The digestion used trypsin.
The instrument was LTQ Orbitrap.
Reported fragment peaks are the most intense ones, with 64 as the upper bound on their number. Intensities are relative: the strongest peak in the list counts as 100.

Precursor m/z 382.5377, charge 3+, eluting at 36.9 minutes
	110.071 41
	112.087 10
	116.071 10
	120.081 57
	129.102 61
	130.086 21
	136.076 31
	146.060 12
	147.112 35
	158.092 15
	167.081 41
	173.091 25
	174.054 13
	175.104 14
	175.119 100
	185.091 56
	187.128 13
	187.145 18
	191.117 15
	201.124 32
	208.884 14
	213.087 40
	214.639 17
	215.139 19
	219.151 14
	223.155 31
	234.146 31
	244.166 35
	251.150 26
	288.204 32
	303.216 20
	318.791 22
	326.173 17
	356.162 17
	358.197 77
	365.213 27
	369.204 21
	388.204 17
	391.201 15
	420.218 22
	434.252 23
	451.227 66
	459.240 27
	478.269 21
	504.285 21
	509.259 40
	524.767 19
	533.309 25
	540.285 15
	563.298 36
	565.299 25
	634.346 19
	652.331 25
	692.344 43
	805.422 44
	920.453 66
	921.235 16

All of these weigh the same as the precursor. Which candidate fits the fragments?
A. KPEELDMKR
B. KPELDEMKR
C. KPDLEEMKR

Chosen: C (KPDLEEMKR).

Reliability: 0.99
Assigned peaks: 175.119 = y1 | 920.453 = y7 | 805.422 = y6 | 692.344 = y5 | 509.259 = y8++ | 563.298 = y4 | 565.299 = b5-H2O | 434.252 = y3 | 303.216 = y2 | 326.173 = internal PDL | 158.092 = y1-NH3 | 112.087 = R-NH3 immonium